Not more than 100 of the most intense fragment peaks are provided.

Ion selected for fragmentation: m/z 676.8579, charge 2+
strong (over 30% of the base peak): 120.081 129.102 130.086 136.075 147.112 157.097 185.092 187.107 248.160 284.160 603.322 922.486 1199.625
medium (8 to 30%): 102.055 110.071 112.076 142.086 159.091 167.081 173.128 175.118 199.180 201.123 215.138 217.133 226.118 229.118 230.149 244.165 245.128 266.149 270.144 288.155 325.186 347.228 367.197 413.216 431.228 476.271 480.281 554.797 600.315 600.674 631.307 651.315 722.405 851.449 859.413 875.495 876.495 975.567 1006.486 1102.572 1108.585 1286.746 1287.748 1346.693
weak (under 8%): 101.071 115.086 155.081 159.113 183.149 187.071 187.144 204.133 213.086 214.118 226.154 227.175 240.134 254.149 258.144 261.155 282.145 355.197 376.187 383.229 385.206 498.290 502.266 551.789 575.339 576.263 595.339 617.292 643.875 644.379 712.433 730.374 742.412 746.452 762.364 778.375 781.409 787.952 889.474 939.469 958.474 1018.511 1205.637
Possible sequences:
1. FPK[+58.0055]AEFVEVTK [leaning, 75%]
2. another sequence or form [doubtful, 25%]
Measured neutral mass: 1351.701 Da
Labelled peaks: 102.055 (immonium E), 120.081 (immonium F), 129.102 (y1-H2O), 130.086 (y1-NH3), 147.112 (y1), 217.133 (a2), 230.149 (y2-H2O), 245.128 (b2), 248.160 (y2), 347.228 (y3), 355.197 (int. PK[+58.0055]A), 376.187 (int. EFV), 413.216 (b3-H2O), 431.228 (b3), 476.271 (y4), 502.266 (b4), 554.797 (y9++), 575.339 (y5), 603.322 (y10++), 631.307 (b5), 722.405 (y6), 730.374 (int. PK[+58.0055]AEFV), 778.375 (b6), 851.449 (y7), 922.486 (y8), 1006.486 (b8), 1108.585 (y9), 1205.637 (y10)

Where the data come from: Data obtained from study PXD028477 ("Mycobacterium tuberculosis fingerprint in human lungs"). The study covers Homo sapiens and Mycobacterium tuberculosis H37Rv. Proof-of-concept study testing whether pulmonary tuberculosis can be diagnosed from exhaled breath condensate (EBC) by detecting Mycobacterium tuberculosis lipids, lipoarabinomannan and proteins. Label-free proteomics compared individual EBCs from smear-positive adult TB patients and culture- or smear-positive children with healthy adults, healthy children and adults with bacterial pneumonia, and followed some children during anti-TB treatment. Conditions of this sample: material: exhaled breath condensate; extract: total protein, trypsin digest. Protease for the digest: trypsin. What were the spectra measured on? Q Exactive HF-X.